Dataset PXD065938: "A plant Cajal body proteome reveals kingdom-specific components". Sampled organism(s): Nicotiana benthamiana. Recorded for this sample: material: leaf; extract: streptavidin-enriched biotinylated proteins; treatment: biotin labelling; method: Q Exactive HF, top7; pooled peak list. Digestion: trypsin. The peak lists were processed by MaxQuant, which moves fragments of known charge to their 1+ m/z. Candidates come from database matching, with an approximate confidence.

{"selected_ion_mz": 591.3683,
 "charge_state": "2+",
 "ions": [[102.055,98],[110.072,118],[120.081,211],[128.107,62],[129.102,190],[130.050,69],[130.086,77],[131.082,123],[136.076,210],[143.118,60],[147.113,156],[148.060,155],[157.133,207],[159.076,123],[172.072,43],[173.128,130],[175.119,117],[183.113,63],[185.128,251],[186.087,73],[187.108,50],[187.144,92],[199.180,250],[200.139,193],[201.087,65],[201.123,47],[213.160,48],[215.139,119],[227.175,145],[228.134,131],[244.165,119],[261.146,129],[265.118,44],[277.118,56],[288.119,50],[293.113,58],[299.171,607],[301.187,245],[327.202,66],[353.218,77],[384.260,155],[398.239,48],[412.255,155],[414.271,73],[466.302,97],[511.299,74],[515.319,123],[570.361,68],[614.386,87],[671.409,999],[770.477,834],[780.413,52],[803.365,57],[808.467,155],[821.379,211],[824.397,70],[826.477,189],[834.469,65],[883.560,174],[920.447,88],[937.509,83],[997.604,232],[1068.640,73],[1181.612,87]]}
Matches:
- LANLVGVTLGPK | 99%
Modifications: none | Molecular formula: C54H96N14O15 | Calculated mass: 1180.7180 Da | Mass error: +3.5 ppm | Measured neutral mass: 1180.722 Da | Order not fixed by the main ion series: none
Annotation:
m/z 147.113: y1
m/z 244.165: y2
m/z 301.187: y3
m/z 414.271: y4
m/z 515.319: y5
m/z 614.386: y6
m/z 671.409: y7
m/z 770.477: y8
m/z 883.560: y9
m/z 997.604: y10
m/z 1068.640: y11
m/z 185.128: b2
m/z 299.171: b3
m/z 412.255: b4
m/z 129.102: y1-18
m/z 130.086: y1-17
m/z 327.202: y7-18^2
m/z 157.133: a2
m/z 384.260: a4
m/z 173.128: internal-VT-28
m/z 183.113: internal-VT-18
m/z 186.087: internal-AN
m/z 187.144: internal-TL-28
m/z 200.139: internal-NL-28
m/z 201.123: internal-VT
m/z 213.160: internal-LV
m/z 215.139: internal-TL
m/z 228.134: internal-NL
m/z 398.239: internal-ANLV